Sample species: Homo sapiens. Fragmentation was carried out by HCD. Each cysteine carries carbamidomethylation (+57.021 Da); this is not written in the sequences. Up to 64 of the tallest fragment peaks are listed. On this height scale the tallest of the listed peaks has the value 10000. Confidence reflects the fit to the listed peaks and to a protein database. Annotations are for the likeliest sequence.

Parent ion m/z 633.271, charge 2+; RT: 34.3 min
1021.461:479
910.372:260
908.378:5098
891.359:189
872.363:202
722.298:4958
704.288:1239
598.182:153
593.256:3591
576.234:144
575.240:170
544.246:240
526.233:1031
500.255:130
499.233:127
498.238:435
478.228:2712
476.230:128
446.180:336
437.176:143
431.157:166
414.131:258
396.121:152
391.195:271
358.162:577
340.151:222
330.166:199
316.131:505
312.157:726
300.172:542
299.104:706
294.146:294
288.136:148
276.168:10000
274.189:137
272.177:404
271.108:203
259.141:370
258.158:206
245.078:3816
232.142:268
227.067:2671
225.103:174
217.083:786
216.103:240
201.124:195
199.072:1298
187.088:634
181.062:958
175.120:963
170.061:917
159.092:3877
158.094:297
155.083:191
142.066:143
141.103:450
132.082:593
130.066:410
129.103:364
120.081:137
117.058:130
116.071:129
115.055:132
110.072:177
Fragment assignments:
175.120 y1 +R
276.168 y2 +T
391.195 y3 +D
478.228 y4 +S
593.256 y5 +D
722.298 y6 +E
908.378 y7 +W
1021.461 y8 +I
245.078 b2 +ED
358.162 b3 +I
544.246 b4 +W
158.094 y1-NH3
258.158 y2-H2O
259.141 y2-NH3
575.240 y5-H2O
576.234 y5-NH3
704.288 y6-H2O
891.359 y7-NH3
446.180 y7-NH3++
227.067 b2-H2O
340.151 b3-H2O
526.233 b4-H2O
217.083 a2
330.166 a3
272.177 int IW-CO
288.136 int WE-CO
300.172 int IW
316.131 int WE
431.157 int WED
159.092 Imm-W
Sequences that fit: {"EDIWEDSDTR": "99%"}
Elemental formula: C52H76N14O23
Monoisotopic mass: 1264.5208 Da
Matched intensity: 80%
Protein match: Serine/threonine-protein phosphatase 6 regulatory subunit 2 (PPP6R2, O75170)
Protein's organism: Homo sapiens
Neutral mass: 1264.527 Da